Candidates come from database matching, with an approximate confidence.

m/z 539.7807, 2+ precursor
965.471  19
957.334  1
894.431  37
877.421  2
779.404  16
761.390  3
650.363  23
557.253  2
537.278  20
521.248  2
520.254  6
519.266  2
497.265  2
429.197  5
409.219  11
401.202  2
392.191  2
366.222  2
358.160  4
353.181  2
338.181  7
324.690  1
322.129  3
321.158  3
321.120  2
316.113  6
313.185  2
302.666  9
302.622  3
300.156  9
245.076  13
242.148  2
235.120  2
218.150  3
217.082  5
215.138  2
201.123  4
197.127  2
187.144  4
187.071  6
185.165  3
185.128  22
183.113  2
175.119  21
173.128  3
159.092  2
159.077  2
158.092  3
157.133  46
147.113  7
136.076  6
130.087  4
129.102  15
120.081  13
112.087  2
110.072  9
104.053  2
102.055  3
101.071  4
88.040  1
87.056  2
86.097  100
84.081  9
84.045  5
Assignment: LADELQAYR - 0.99
Chemical formula: C47H75N13O16 | Precursor mass error: +1.3 ppm | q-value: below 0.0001 | Source protein: Lamin (EmuJ_000973400, A0A068YFE8) | Protein positions: 291-299 | Measured neutral mass: 1077.547 Da | Residues the ladder does not order: none
Ion assignments: y1 at 175.119, y2 at 338.181, y3 at 409.219, y4 at 537.278, y5 at 650.363, y6 at 779.404, y7 at 894.431, y8 at 965.471, b2 at 185.128, b3 at 300.156, b4 at 429.197, y1-NH3 at 158.092, y2-NH3 at 321.158, y3-NH3 at 392.191, y4-H2O at 519.266, y4-NH3 at 520.254, y6-H2O at 761.390, a2 at 157.133, a4 at 401.202, int AD-CO at 159.077, int AD at 187.071, int DE-CO at 217.082, int LQ at 242.148, int DE at 245.076, int LQA at 313.185, int ADE at 316.113, int DEL at 358.160, Imm-E-H2O at 84.045, Imm-L/I at 86.097, Imm-D at 88.040, Imm-Q at 101.071, Imm-E at 102.055, Imm-R-NH3 at 112.087, Imm-Y at 136.076

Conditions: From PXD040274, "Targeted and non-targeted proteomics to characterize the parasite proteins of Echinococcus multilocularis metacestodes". The sample was sourced from Echinococcus multilocularis. Sample conditions: material: metacestode vesicle tissue; method: nanoLC C18, Q Exactive, data-dependent label-free. Digested with trypsin. Fragment ions were generated by HCD.